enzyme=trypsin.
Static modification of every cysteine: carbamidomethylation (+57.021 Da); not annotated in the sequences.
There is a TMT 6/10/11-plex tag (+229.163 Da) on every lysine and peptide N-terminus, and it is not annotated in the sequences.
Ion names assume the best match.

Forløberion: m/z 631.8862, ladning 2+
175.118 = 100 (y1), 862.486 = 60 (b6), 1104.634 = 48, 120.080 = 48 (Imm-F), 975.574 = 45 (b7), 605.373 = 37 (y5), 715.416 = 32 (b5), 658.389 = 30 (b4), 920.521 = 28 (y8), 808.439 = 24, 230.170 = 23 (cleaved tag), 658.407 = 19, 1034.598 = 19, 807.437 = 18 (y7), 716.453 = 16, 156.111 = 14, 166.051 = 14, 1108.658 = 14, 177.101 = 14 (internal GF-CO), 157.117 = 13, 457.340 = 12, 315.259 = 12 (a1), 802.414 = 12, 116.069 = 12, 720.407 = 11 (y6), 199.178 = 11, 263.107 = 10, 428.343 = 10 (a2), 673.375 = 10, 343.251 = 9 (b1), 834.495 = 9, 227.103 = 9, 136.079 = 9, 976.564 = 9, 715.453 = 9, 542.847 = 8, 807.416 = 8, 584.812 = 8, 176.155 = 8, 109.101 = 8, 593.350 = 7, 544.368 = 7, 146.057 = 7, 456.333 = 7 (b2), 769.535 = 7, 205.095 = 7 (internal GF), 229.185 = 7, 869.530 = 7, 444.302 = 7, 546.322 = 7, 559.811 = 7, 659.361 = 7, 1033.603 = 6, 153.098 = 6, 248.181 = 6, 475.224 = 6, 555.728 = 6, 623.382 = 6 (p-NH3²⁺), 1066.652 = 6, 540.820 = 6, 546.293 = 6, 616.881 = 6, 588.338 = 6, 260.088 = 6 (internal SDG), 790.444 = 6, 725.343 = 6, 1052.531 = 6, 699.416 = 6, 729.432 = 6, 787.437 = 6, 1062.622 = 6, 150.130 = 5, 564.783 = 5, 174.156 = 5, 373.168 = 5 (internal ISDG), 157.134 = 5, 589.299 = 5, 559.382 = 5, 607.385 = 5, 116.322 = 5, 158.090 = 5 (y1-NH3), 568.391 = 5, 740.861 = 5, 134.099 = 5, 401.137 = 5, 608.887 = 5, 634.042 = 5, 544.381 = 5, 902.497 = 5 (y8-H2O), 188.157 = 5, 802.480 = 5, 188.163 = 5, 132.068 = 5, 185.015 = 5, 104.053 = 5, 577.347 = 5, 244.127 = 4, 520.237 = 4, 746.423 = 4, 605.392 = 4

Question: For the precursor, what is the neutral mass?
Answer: 1261.758 Da, from (m/z − 1.00728) × 2.

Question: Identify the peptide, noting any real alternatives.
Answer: LISDGFIIR 99%

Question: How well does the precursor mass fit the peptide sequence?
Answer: The theoretical value, m/z 631.8871, yields a relative error of -1.5 ppm.

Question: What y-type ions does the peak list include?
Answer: y1, y5, y6, y7 and y8.

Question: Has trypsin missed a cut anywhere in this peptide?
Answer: There are none.

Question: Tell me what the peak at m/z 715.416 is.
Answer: Identity of m/z 715.416: b5 - the first 5 residues (LISDG), charge 1+.